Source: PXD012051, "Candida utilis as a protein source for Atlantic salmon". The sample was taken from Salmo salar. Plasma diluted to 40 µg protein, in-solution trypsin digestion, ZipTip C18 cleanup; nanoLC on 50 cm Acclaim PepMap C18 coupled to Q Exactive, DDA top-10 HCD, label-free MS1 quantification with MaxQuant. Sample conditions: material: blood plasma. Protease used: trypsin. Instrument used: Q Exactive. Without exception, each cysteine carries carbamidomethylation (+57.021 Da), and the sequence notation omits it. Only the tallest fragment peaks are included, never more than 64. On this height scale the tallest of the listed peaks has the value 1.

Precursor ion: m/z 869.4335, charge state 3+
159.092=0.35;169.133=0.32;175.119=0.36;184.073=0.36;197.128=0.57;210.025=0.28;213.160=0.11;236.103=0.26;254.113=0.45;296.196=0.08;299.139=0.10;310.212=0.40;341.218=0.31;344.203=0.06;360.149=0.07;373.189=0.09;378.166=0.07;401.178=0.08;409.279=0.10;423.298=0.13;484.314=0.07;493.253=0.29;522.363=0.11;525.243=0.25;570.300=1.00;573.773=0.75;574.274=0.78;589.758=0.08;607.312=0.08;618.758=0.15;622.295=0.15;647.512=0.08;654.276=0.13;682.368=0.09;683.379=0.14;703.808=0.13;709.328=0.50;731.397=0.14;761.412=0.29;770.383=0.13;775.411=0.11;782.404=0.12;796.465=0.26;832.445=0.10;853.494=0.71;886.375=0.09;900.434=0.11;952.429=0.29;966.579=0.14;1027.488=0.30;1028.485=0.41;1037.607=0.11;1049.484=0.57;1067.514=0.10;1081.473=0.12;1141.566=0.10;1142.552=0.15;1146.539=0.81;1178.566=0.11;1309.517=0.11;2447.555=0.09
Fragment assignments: 175.119 (y1 +R) | 570.300 (y5) | 683.379 (y6 +L) | 796.465 (y7 +L) | 853.494 (y8 +G) | 966.579 (y9 +L) | 1037.607 (y10 +A) | 378.166 (b3 +TFE) | 360.149 (b3-H2O)
Matches:
* TFEPEAM[+15.9949]EVDAAVYALGLLPNPSR (probable, 90%)
Calculated mass: 2605.2734 Da
Mass error: +2.0 ppm
Organism: Salmo salar
Order not shown by the fragments: T1-E3, P4-Y14, P20-S23